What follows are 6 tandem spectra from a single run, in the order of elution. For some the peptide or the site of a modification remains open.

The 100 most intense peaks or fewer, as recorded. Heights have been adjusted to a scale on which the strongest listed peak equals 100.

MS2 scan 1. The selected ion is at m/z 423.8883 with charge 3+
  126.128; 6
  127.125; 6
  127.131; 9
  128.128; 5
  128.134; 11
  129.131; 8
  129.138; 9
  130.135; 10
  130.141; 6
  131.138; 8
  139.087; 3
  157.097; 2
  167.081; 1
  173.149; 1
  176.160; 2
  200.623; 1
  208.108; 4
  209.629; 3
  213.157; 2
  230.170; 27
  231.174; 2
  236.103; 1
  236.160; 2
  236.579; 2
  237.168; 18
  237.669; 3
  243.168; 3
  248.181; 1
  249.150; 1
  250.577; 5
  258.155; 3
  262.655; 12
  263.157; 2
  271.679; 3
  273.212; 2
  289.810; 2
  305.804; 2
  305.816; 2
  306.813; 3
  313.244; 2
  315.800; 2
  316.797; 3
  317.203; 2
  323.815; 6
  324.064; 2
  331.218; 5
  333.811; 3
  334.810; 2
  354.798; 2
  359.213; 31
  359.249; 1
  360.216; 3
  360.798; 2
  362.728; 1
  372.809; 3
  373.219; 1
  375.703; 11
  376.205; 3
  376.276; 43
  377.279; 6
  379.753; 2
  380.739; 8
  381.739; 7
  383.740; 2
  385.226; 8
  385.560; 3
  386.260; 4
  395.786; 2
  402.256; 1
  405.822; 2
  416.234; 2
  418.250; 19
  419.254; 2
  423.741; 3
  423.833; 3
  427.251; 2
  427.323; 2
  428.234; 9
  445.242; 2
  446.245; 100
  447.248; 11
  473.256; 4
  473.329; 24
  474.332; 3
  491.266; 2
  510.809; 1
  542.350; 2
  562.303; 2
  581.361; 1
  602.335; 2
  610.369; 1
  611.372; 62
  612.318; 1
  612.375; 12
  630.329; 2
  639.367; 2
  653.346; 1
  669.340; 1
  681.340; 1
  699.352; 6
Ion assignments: 376.276 -> y1, 473.329 -> y2, 237.168 -> y2 2+, 317.203 -> b1, 630.329 -> b4, 359.249 -> y1-NH3, 542.350 -> y3-H3PO4, 271.679 -> y3-H3PO4 2+, 612.318 -> b4-H2O, 699.352 -> b5-H3PO4, 386.260 -> a2, 602.335 -> a4, 230.170 -> whole tag, 126.128 -> reporter ion, 127.125 -> reporter ion, 127.131 -> reporter ion, 128.128 -> reporter ion, 128.134 -> reporter ion, 129.131 -> reporter ion, 129.138 -> reporter ion, 130.135 -> reporter ion, 130.141 -> reporter ion, 131.138 -> reporter ion, 231.174 -> whole tag isotope, 237.669 -> y2 2+ isotope, 377.279 -> y1 isotope, 474.332 -> y2 isotope
Candidate: [TMT6plex]-SPESS[Phospho]PK[TMT6plex]
How sure: 15%
Alternatives: [TMT6plex]-TSPSLT[Phospho]PTR isolated at M+1 - 15%

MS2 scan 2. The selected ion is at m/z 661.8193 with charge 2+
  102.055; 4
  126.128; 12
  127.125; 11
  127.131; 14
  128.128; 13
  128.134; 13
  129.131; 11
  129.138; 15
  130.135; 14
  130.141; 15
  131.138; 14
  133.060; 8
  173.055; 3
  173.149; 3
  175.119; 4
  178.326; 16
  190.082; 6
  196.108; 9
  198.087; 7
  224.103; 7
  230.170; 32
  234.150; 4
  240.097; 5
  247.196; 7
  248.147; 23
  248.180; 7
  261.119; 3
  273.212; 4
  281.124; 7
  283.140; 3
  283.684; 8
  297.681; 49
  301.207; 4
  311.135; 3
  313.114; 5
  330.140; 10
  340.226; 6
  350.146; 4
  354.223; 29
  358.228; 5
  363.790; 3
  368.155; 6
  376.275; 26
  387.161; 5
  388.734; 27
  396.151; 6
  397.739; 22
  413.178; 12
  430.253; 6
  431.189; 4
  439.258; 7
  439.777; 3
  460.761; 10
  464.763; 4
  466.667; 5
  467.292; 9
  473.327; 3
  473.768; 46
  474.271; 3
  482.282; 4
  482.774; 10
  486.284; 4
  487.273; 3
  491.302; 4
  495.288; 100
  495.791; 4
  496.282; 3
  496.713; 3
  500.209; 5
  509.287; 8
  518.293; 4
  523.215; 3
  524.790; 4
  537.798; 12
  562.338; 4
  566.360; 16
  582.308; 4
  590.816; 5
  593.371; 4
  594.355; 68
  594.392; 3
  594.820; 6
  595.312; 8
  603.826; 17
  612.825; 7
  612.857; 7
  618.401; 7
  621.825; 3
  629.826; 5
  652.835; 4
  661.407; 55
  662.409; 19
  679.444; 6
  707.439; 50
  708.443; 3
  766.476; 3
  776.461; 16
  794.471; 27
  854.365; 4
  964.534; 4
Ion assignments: 133.060 -> y1, 190.082 -> y2, 261.119 -> y3, 301.207 -> b1, 358.228 -> b2, 495.288 -> b3, 594.355 -> b4, 707.439 -> b5, 354.223 -> b5 2+, 794.471 -> b6, 397.739 -> b6 2+, 173.055 -> y2-NH3, 330.140 -> y4-H3PO4, 431.189 -> y5-H3PO4, 776.461 -> b6-H2O, 388.734 -> b6-H2O 2+, 439.258 -> b7-H2O 2+, 964.534 -> b8-H3PO4, 482.774 -> b8-H3PO4 2+, 518.293 -> b9-H3PO4 2+, 273.212 -> a1, 467.292 -> a3, 566.360 -> a4, 679.444 -> a5, 766.476 -> a6, 612.825 -> precursor-H3PO4 2+, 230.170 -> whole tag, 126.128 -> reporter ion, 127.125 -> reporter ion, 127.131 -> reporter ion, 128.128 -> reporter ion, 128.134 -> reporter ion, 129.131 -> reporter ion, 129.138 -> reporter ion, 130.135 -> reporter ion, 130.141 -> reporter ion, 131.138 -> reporter ion, 708.443 -> b5 isotope
Candidate: [TMT6plex]-AGHVLSTS[Phospho]AGN
How sure: 65%
Alternatives: [TMT6plex]-AGHVLST[Phospho]SAGN - 30%
Species: Mus musculus

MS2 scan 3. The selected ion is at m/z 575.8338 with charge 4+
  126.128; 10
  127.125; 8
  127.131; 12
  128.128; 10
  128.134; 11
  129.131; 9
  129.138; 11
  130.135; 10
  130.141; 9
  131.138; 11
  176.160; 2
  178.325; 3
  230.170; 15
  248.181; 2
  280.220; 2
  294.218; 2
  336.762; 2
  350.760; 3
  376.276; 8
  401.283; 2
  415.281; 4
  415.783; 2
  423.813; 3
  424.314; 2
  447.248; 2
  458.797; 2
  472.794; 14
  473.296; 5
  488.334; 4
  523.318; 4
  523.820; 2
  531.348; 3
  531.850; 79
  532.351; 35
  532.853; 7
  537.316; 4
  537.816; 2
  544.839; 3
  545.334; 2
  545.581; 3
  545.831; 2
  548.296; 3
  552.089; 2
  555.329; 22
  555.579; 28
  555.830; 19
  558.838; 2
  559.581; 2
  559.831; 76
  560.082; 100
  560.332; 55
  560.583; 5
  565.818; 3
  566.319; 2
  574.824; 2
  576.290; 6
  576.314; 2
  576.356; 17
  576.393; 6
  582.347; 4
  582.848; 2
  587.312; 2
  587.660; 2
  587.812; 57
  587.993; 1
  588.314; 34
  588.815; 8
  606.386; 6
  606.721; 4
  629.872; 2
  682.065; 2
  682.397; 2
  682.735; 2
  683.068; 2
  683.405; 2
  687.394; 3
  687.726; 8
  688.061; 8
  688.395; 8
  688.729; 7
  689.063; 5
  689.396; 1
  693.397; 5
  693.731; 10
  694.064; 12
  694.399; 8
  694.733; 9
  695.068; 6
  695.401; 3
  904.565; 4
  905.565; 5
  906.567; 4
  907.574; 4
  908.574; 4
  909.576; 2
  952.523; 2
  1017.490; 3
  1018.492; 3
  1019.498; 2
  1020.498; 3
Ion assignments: 376.276 -> y1, 423.813 -> y3 2+, 488.334 -> y4 2+, 294.218 -> b1 2+, 350.760 -> b2 2+, 415.281 -> b3 2+, 472.794 -> b4 2+, 537.316 -> b5 2+, 230.170 -> whole tag, 126.128 -> reporter ion, 127.125 -> reporter ion, 127.131 -> reporter ion, 128.128 -> reporter ion, 128.134 -> reporter ion, 129.131 -> reporter ion, 129.138 -> reporter ion, 130.135 -> reporter ion, 130.141 -> reporter ion, 131.138 -> reporter ion, 415.783 -> b3 2+ isotope, 424.314 -> y3 2+ isotope, 473.296 -> b4 2+ isotope, 537.816 -> b5 2+ isotope
Candidate: [TMT6plex]-K[TMT6plex]LEDEC[Methylthio]TELK[TMT6plex]K[TMT6plex] isolated at M+2
How sure: 90%
Calculated monoisotopic mass: 2297.3146 Da | Cleavages seen: 8 of 10 | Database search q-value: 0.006 | Species: Mus musculus | Order not fixed by the main ion series: C6-T7, L9-K10

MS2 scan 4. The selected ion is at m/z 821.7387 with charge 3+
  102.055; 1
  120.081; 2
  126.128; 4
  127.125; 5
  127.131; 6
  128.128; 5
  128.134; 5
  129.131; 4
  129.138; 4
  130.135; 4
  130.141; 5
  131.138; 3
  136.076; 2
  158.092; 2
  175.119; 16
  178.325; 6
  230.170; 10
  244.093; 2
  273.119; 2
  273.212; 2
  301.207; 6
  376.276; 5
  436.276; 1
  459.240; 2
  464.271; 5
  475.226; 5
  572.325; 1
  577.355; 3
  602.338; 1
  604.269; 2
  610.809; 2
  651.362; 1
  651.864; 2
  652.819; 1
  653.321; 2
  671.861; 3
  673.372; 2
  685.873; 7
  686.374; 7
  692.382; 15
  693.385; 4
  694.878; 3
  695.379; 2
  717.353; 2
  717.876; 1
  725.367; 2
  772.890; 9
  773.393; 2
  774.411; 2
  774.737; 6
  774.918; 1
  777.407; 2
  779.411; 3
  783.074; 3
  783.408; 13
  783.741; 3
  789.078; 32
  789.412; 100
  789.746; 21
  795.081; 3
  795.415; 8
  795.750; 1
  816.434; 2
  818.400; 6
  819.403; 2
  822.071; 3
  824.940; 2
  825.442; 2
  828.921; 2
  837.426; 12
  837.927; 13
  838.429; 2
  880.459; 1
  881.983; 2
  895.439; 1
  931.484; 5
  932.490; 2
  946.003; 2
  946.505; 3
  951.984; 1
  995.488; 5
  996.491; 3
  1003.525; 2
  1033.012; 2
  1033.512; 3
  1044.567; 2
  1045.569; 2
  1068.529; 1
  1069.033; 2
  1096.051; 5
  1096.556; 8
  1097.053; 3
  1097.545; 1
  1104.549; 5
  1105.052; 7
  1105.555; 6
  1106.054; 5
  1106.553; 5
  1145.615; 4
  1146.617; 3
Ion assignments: 175.119 -> y1, 475.226 -> y4, 604.269 -> y5, 717.353 -> y6, 301.207 -> b1, 464.271 -> b2, 577.355 -> b3, 692.382 -> b4, 779.411 -> b5, 880.459 -> b6, 995.488 -> b7, 158.092 -> y1-NH3, 273.119 -> y2-NH3, 685.873 -> y12-H3PO4 2+, 837.426 -> y15-H3PO4 2+, 1033.012 -> y18-H3PO4 2+, 610.809 -> b9-H2O 2+, 717.876 -> b11-H2O 2+, 774.411 -> b12-H2O 2+, 824.940 -> b13-H3PO4 2+, 946.003 -> b15-H3PO4 2+, 1096.051 -> b18-H3PO4 2+, 273.212 -> a1, 436.276 -> a2, 789.078 -> precursor-H3PO4 3+, 102.055 -> imm. E, 136.076 -> imm. Y, 230.170 -> whole tag, 126.128 -> reporter ion, 127.125 -> reporter ion, 127.131 -> reporter ion, 128.128 -> reporter ion, 128.134 -> reporter ion, 129.131 -> reporter ion, 129.138 -> reporter ion, 130.135 -> reporter ion, 130.141 -> reporter ion, 131.138 -> reporter ion, 686.374 -> y12-H3PO4 2+ isotope, 693.385 -> b4 isotope, 774.918 -> b12-H2O 2+ isotope, 825.442 -> b13-H3PO4 2+ isotope, 837.927 -> y15-H3PO4 2+ isotope, 838.429 -> y15-H3PO4 2+ 2nd isotope, 946.505 -> b15-H3PO4 2+ isotope, 996.491 -> b7 isotope, 1033.512 -> y18-H3PO4 2+ isotope, 1096.556 -> b18-H3PO4 2+ isotope, 1097.053 -> b18-H3PO4 2+ 2nd isotope, 1097.545 -> b18-H3PO4 2+ 3rd isotope
Candidate: [TMT6plex]-AYIDSTDSRTLLT[Phospho]IENAN[Deamidated]R
How sure: 90%
Calculated monoisotopic mass: 2462.1893 Da | Cleavages seen: 11 of 18 | Species: Mus musculus | Order not fixed by the main ion series: S8-T13, N16-N18

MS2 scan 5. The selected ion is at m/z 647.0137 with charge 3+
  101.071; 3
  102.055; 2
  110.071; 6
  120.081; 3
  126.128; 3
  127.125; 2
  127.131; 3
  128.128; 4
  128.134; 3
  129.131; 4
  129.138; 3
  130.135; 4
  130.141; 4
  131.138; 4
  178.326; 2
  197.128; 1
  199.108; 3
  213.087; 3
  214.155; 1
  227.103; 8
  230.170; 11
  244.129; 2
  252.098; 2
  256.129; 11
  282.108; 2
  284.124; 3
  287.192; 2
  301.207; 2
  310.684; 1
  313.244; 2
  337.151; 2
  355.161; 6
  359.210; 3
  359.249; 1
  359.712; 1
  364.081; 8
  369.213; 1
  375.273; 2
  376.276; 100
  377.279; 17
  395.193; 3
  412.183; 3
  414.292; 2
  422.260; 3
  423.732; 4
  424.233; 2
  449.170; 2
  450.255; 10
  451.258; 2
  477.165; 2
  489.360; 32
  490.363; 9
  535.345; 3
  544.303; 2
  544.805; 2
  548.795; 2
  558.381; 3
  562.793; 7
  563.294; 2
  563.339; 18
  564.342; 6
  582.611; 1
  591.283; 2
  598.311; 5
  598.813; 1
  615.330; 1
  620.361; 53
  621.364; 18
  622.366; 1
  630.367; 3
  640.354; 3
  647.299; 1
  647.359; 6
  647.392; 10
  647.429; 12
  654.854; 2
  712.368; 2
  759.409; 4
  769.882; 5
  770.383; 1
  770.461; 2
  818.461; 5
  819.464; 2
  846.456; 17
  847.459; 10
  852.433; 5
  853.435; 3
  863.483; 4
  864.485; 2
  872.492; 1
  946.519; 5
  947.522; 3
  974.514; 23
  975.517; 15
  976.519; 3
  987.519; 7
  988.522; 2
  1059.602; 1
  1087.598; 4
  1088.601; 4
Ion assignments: 376.276 -> y1, 489.360 -> y2, 640.354 -> y3, 852.433 -> y5, 287.192 -> b1, 450.255 -> b2, 563.339 -> b3, 620.361 -> b4, 846.456 -> b6, 974.514 -> b7, 1087.598 -> b8, 359.249 -> y1-NH3, 422.260 -> a2, 535.345 -> a3, 818.461 -> a6, 946.519 -> a7, 1059.602 -> a8, 199.108 -> int PE-CO, 213.087 -> int PD, 227.103 -> int PE, 284.124 -> int GPE, 337.151 -> int PEQ-H2O, 355.161 -> int PEQ, 364.081 -> int PDC[Trioxidation], 412.183 -> int GPEQ, 477.165 -> int LPDC[Trioxidation], 101.071 -> imm. Q, 102.055 -> imm. E, 230.170 -> whole tag, 126.128 -> reporter ion, 127.125 -> reporter ion, 127.131 -> reporter ion, 128.128 -> reporter ion, 128.134 -> reporter ion, 129.131 -> reporter ion, 129.138 -> reporter ion, 130.135 -> reporter ion, 130.141 -> reporter ion, 131.138 -> reporter ion, 377.279 -> y1 isotope, 451.258 -> b2 isotope, 490.363 -> y2 isotope, 564.342 -> b3 isotope, 621.364 -> b4 isotope, 622.366 -> b4 2nd isotope, 819.464 -> a6 isotope, 847.459 -> b6 isotope, 853.435 -> y5 isotope, 947.522 -> a7 isotope, 975.517 -> b7 isotope, 976.519 -> b7 2nd isotope, 1088.601 -> b8 isotope
Candidate: [TMT6plex]-GYLGPEQLPDC[Trioxidation]LK[TMT6plex]
How sure: 90%
Calculated monoisotopic mass: 1938.0174 Da | Cleavages seen: 10 of 12 | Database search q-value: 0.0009 | Species: Mus musculus | Order not fixed by the main ion series: P5-E6, P9-D10

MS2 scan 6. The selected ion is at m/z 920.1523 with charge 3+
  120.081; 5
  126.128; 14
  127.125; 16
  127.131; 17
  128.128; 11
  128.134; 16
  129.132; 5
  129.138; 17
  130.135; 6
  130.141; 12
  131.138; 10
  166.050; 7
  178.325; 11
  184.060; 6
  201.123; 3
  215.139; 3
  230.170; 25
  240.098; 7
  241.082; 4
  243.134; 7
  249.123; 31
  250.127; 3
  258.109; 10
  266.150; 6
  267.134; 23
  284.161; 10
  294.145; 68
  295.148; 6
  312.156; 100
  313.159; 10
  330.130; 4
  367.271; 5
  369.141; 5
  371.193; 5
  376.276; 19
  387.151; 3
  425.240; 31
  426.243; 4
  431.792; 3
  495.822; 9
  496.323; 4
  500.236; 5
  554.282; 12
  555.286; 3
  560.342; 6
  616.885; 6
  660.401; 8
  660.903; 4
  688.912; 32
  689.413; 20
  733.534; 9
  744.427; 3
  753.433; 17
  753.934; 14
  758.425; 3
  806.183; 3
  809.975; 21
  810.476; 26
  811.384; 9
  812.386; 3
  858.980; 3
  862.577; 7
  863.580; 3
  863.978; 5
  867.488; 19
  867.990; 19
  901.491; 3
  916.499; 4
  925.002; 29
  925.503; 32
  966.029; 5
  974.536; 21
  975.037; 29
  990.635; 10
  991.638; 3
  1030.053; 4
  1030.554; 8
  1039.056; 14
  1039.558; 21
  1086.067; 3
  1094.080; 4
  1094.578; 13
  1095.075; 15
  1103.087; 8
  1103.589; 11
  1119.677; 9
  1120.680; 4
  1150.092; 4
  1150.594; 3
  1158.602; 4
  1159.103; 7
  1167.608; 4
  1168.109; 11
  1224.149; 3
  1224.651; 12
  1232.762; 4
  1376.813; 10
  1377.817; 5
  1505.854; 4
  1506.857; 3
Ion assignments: 376.276 -> y1, 733.534 -> y2, 367.271 -> y2 2+, 862.577 -> y3, 431.792 -> y3 2+, 990.635 -> y4, 495.822 -> y4 2+, 1119.677 -> y5, 560.342 -> y5 2+, 1232.762 -> y6, 616.885 -> y6 2+, 660.401 -> y7 2+, 1376.813 -> y8, 688.912 -> y8 2+, 1505.854 -> y9, 753.433 -> y9 2+, 809.975 -> y10 2+, 867.488 -> y11 2+, 925.002 -> y12 2+, 744.427 -> y9-H2O 2+, 858.980 -> y11-NH3 2+, 1030.554 -> y14-H3PO4 2+, 1094.578 -> y15-H3PO4 2+, 1159.103 -> y16-H3PO4 2+, 369.141 -> int EQE-H2O, 371.193 -> int LEQ, 387.151 -> int EQE, 500.236 -> int LEQE, 230.170 -> whole tag, 126.128 -> reporter ion, 127.125 -> reporter ion, 127.131 -> reporter ion, 128.128 -> reporter ion, 128.134 -> reporter ion, 129.132 -> reporter ion, 129.138 -> reporter ion, 130.135 -> reporter ion, 130.141 -> reporter ion, 131.138 -> reporter ion, 496.323 -> y4 2+ isotope, 660.903 -> y7 2+ isotope, 689.413 -> y8 2+ isotope, 753.934 -> y9 2+ isotope, 810.476 -> y10 2+ isotope, 863.580 -> y3 isotope, 867.990 -> y11 2+ isotope, 925.503 -> y12 2+ isotope, 991.638 -> y4 isotope, 1095.075 -> y15-H3PO4 2+ isotope, 1120.680 -> y5 isotope, 1377.817 -> y8 isotope, 1506.857 -> y9 isotope
Candidate: [TMT6plex]-LEQQT[Phospho]DDLEGSLEQEK[TMT6plex]K[TMT6plex] isolated at M+1
How sure: 98%
Calculated monoisotopic mass: 2756.4090 Da | Cleavages seen: 12 of 16 | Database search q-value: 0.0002 | Species: Mus musculus | Order not fixed by the main ion series: L1-T5

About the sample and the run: The sample comes from Mus musculus. Sample conditions: strain: C57BL/6J; material: quadriceps muscle; extract: TiO2 phosphopeptide enrichment (acetyl-lysine flow-through); sex: male; mixed groups: young, aged, aged + Corylin, pooled reference. Cleavage enzyme: trypsin. Mass spectrometer used: Orbitrap Fusion Lumos.